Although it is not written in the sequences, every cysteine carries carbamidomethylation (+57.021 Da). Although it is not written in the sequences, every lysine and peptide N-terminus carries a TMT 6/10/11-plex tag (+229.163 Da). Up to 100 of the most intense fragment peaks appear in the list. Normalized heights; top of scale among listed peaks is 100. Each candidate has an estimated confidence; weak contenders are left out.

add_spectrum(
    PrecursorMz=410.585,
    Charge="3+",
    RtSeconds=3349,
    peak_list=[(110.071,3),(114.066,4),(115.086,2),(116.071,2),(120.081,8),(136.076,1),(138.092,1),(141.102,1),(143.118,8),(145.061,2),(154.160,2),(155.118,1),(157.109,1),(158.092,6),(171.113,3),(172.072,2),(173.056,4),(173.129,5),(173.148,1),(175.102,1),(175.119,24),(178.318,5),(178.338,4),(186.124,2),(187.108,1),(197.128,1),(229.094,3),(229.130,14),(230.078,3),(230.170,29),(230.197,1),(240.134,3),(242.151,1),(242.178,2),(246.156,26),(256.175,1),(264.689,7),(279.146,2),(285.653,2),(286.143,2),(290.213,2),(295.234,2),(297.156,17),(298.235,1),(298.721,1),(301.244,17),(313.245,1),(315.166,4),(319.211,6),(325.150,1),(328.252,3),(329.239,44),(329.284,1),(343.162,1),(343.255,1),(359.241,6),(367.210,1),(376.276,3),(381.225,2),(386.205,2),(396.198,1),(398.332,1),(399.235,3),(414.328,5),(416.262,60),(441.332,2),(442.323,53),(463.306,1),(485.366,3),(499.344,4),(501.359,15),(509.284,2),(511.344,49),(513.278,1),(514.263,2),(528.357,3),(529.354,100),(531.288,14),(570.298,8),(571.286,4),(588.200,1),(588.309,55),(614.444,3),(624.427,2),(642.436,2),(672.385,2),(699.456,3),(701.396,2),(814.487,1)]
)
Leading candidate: VLSIGDGIAR
Confidence in the match: 0.99
Monoisotopic mass: 1228.7342 Da
Matched intensity: 81%
Bonds covered: 9 of 9
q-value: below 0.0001
Organism: Homo sapiens
Precursor neutral mass: 1228.733 Da
Order not fixed by the main ion series: none
Fragment annotation:
529.354	b3
416.262	y4
588.309	y6
442.323	b2
511.344	b3-H2O
329.239	b1
230.170	intact tag
246.156	y2
175.119	y1
301.244	a1
501.359	a3
229.130	y2-NH3
531.288	y5
570.298	y6-H2O
143.118	internal IG-CO
359.241	y3
158.092	y1-NH3
414.328	a2
173.056	internal GD
571.286	y6-NH3
230.078	internal GDG
699.456	b5
399.235	y4-NH3
614.444	a4
171.113	internal IG
701.396	y7
624.427	b4-H2O
642.436	b4
145.061	internal GD-CO
286.143	y6-NH3^2
386.205	y8-NH3^2
514.263	y5-NH3
285.653	y6-H2O^2
343.162	internal IGDG
814.487	b6
242.151	internal GIA
513.278	y5-H2O
157.109	y1-H2O

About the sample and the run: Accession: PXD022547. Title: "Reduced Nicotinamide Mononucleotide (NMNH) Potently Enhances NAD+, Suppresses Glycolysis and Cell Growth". The sample material stems from Homo sapiens. Sample details: material: cultured cells. Digested with trypsin. Instrument: Orbitrap Fusion Lumos (fragmentation by HCD).